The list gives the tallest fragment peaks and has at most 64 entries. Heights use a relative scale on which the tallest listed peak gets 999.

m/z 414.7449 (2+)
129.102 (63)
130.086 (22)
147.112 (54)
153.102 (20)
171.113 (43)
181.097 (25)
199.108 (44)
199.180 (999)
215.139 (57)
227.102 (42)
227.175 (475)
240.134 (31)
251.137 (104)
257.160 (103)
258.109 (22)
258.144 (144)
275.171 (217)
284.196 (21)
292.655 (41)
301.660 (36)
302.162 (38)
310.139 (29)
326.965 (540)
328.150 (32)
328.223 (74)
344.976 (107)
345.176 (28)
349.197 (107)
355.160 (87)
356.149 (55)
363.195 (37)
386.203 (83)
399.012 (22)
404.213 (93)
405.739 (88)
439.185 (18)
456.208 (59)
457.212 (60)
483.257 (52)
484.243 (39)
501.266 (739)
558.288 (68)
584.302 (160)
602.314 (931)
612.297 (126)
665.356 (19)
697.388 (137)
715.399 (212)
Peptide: ILTPEQK - almost certain, 99%
Elemental formula: C37H65N9O12; Theoretical neutral mass: 827.4753 Da; Precursor mass error: -0.0 ppm; Share of listed intensity explained: 82%; Bonds covered: 6 of 6; Precursor neutral mass: 827.475 Da; Order taken from the database: none
Peak labels: [(147.11, "y1"), (275.17, "y2"), (404.21, "y3"), (501.27, "y4"), (251.14, "y4++"), (602.31, "y5"), (301.66, "y5++"), (715.40, "y6"), (227.18, "b2"), (328.22, "b3"), (129.10, "y1-H2O"), (130.09, "y1-NH3"), (257.16, "y2-H2O"), (258.14, "y2-NH3"), (386.20, "y3-H2O"), (483.26, "y4-H2O"), (484.24, "y4-NH3"), (584.30, "y5-H2O"), (292.66, "y5-H2O++"), (697.39, "y6-H2O"), (349.20, "y6-H2O++"), (665.36, "b6-NH3"), (199.18, "a2"), (405.74, "p-H2O++"), (171.11, "int. TP-CO"), (181.10, "int. TP-H2O"), (199.11, "int. TP"), (215.14, "int. LT"), (227.10, "int. PE"), (258.11, "int. EQ"), (310.14, "int. TPE-H2O"), (328.15, "int. TPE"), (355.16, "int. PEQ"), (456.21, "int. TPEQ")]

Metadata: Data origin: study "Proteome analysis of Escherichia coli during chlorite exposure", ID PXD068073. This sample is of Escherichia coli origin. The sample was digested using trypsin. Spectra were acquired on Orbitrap Astral.